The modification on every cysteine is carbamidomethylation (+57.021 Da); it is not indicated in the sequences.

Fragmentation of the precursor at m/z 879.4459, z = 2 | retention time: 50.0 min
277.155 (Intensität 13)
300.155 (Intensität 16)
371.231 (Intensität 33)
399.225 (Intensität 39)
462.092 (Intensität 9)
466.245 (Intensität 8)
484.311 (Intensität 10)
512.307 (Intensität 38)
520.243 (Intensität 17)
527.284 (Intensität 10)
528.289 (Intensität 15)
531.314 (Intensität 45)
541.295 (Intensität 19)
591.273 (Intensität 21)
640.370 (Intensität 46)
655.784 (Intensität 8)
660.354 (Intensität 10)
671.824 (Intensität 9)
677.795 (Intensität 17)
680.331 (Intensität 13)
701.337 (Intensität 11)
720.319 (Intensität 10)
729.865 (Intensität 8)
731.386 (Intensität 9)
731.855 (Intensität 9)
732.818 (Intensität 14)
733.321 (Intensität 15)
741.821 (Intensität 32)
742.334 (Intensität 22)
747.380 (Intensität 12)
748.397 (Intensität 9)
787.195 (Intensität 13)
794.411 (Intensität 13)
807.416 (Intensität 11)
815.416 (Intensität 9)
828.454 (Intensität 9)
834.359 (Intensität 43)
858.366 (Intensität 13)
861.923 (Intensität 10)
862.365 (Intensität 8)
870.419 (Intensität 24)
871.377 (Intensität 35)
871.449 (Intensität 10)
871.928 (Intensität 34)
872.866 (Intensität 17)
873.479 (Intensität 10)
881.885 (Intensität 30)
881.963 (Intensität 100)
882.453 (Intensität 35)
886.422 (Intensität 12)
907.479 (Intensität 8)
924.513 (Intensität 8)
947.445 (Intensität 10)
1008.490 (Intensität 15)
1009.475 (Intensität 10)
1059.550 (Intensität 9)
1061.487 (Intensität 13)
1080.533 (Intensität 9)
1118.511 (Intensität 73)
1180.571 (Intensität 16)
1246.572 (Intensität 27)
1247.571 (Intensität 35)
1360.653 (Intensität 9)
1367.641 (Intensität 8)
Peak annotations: -
Top candidate: unassigned

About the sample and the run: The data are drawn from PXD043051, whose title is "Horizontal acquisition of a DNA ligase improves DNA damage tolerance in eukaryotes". Species sampled: Adineta vaga. Recorded for this sample: material: whole animal soluble protein extract. Digested with trypsin. Run on timsTOF Pro.